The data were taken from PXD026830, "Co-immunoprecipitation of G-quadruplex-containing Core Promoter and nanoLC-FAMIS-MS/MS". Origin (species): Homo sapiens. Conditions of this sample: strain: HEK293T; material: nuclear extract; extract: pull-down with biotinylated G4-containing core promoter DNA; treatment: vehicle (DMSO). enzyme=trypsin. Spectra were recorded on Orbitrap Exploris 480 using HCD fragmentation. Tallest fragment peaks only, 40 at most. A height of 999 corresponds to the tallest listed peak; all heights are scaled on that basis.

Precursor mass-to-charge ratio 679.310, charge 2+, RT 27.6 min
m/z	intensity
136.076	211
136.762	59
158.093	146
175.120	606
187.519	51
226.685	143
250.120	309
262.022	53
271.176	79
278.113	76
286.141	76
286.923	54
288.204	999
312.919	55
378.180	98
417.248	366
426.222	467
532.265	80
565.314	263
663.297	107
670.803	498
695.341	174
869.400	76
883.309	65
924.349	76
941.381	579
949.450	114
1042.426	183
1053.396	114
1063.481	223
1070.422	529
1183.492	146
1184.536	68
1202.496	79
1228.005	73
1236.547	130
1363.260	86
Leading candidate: NYNDRYDEIR
Match probability: 99%
PTMs: none
Elemental formula: C57H84N18O21
Matched intensity: 81%
Bonds covered: 7 of 9
Specificity: one end was not made by the enzyme
Order not shown by the fragments: N1-Y2, N3-D4
Assignments:
Y immonium: 136.076
y1-NH3: 158.093
y1: 175.120
a2: 250.120
y2-NH3: 271.176
b2: 278.113
y2: 288.204
y3: 417.248
y6++: 426.222
y4: 532.265
b5: 663.297
prec-NH3++: 670.803
y5: 695.341
b7-NH3: 924.349
b7: 941.381
y7-NH3: 949.450
a8: 1042.426
b8-NH3: 1053.396
y8-NH3: 1063.481
b8: 1070.422
b9: 1183.492